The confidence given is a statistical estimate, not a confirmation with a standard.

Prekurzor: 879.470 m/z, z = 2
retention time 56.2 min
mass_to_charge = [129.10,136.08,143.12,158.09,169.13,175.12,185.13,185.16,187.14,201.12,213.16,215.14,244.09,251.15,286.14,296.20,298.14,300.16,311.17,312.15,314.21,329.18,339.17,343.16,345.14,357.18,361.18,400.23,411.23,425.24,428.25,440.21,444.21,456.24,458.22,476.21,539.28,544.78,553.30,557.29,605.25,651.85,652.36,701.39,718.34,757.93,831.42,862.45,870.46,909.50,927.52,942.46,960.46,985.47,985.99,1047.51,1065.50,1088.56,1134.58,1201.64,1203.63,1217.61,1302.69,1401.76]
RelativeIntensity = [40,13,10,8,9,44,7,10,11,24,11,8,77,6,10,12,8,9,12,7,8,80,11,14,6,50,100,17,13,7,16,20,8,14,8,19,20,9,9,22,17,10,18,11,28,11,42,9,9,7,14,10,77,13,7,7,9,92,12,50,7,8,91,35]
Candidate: AGDIVTLKEILEDGER
Chance of being right: 99%
Also possible: none close
Chemical formula: C75H128N20O28
Calculated monoisotopic mass: 1756.9207 Da
Bond coverage: 12 of 15
Protein match: AAA ATPase forming ring-shaped complexes (arc, A0ABY6I318)
Residues: 155-170
Order not fixed by the main ion series: A1-D3, G14-E15
Assigned peaks: 158.09 is y1-17, 175.12 is y1, 185.16 is internal IV-28, 187.14 is internal TL-28, 201.12 is internal VT, 213.16 is internal IV, 215.14 is internal TL, 244.09 is b3, 286.14 is internal GDI, 296.20 is internal IVT-18, 314.21 is internal IVT, 329.18 is a4, 339.17 is b4-18, 357.18 is b4, 361.18 is y3, 428.25 is a5, 456.24 is b5, 476.21 is y4, 539.28 is b6-18, 544.78 is y9^2, 557.29 is b6, 605.25 is y5, 651.85 is y11^2, 701.39 is y12^2, 718.34 is y6, 757.93 is y13^2, 831.42 is y7, 870.46 is parent-18^2, 909.50 is b9-18, 927.52 is b9, 942.46 is y8-18, 960.46 is y8, 1088.56 is y9, 1201.64 is y10, 1302.69 is y11, 1401.76 is y12

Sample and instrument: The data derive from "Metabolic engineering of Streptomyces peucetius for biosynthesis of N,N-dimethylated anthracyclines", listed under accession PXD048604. Organism: Streptomyces peucetius subsp. caesius. The enzyme used for digestion was trypsin. The peptide ions were fragmented by HCD; the mass spectrometer was Q Exactive HF.